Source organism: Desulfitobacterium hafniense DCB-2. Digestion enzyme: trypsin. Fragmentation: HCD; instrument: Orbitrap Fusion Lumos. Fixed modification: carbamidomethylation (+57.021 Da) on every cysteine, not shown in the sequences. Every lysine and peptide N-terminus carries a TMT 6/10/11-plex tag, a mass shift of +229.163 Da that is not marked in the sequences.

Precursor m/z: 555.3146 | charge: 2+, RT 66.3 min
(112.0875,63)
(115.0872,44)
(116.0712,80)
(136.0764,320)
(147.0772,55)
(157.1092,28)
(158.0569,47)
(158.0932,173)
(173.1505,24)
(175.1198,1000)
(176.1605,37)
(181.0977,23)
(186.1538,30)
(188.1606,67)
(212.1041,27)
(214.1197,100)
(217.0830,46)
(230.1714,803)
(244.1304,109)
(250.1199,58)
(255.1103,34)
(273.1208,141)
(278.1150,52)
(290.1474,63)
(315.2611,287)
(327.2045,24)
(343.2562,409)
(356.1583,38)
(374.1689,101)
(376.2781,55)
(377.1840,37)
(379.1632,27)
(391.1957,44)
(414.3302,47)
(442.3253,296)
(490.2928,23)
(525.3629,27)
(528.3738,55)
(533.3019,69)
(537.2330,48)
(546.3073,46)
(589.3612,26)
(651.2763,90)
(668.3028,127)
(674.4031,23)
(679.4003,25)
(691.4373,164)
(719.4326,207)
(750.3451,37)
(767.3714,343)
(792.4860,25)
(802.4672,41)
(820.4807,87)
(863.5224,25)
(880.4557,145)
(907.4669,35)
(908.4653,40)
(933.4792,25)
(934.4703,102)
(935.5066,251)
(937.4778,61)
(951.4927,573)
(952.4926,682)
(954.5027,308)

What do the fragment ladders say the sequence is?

With m/z 555.3146 and charge 2+, the precursor has a neutral mass of 1108.615 Da.

y ions in order from the C-terminus, measured from water plus a proton (19.018):
y1 175.1198: +156.1020 = R
y2 290.1474: +115.0276 = D
y3 391.1957: +101.0483 = T
y5 668.3028: +277.1071 = a gap that fits N + Y (order open)
y6 767.3714: +99.0686 = V
End of the y ladder to MH+: 342.25 = L/I with the terminal +229.16

b ladder, read from the N-terminal end, beginning with a proton (1.007):
b1 343.2562: +342.2489 = L/I with the terminal +229.16
b2 442.3253: +99.0691 = V
b4 719.4326: +277.1073 = a gap that fits N + Y (order open)
b5 820.4807: +101.0481 = T
b6 935.5066: +115.0259 = D
Final b -> MH+ less water: 156.10 = R

From these steps alone: LV[277.1073]TDR. I and L are not distinguished.

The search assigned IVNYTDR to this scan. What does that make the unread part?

277.1073 Da is NY, whose residues add up to 277.106.
Calculated mass 1108.608 Da; observed 1108.615 Da.

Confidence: 95%
Ions assigned: imm(R-NH3) at 112.0875; imm(Y) at 136.0764; y(1)-H2O at 157.1092; y(1)-NH3 at 158.0932; y(1) at 175.1198; VN internal at 214.1197; TD internal at 217.0830; cleaved tag at 230.1714; NY-CO internal at 250.1199; y(2)-NH3 at 273.1208; NY internal at 278.1150; y(2) at 290.1474; a(1) at 315.2611; b(1) at 343.2562; y(3)-NH3 at 374.1689; VNY internal at 377.1840; NYT internal at 379.1632; y(3) at 391.1957; a(2) at 414.3302; b(2) at 442.3253; a(3) at 528.3738; y(4)-NH3 at 537.2330; precursor-H2O++ at 546.3073; y(5)-NH3 at 651.2763; y(5) at 668.3028; a(4) at 691.4373; b(4) at 719.4326; y(6)-NH3 at 750.3451; y(6) at 767.3714; a(5) at 792.4860; b(5)-H2O at 802.4672; b(5) at 820.4807; b(6) at 935.5066